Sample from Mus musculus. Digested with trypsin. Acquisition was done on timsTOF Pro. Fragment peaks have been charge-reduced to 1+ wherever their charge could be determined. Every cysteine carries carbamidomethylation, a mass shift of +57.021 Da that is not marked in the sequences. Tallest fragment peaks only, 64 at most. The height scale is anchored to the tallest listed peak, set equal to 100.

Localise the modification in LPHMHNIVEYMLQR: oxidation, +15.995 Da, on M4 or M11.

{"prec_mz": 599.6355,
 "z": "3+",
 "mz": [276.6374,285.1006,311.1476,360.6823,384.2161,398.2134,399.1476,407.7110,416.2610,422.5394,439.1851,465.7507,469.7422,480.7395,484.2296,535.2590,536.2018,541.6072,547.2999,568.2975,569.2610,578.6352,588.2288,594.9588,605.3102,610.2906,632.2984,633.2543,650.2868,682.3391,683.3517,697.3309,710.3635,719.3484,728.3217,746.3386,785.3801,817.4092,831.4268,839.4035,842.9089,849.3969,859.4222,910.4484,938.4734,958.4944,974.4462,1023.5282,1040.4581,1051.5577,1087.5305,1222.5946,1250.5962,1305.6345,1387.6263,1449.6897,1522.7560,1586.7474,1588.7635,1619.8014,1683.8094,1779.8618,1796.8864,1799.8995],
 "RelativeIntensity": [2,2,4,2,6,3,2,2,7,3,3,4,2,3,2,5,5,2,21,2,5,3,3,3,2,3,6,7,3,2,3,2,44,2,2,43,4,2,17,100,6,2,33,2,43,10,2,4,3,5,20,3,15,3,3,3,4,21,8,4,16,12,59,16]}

Result: site M4, LPHM(ox)HNIVEYMLQR. ion(s): y5 at 710.3635, y6 at 839.4035 and y7 at 938.4734 | fits: M4 | does not fit: M11.

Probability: 99%
Peak annotations:
internal HM(ox)	285.10
y3	416.26
y7++	469.74
b9-H2O++	535.26
internal HM(ox)HN	536.20
y4	547.30
b5-CH4SO	568.30
b5	632.30
internal PHM(ox)HN	633.25
b6-CH4SO	682.34
y5	710.36
b6-H2O	728.32
b6	746.34
a7	831.43
y6	839.40
b7	859.42
y7	938.47
b8	958.49
b9-CH4SO	1023.53
y8	1051.56
b9	1087.53
a10	1222.59
b10	1250.60
y11	1449.69
y12-CH4SO	1522.76
y12	1586.75
y13-CH4SO	1619.80
y13	1683.81
precursor	1796.89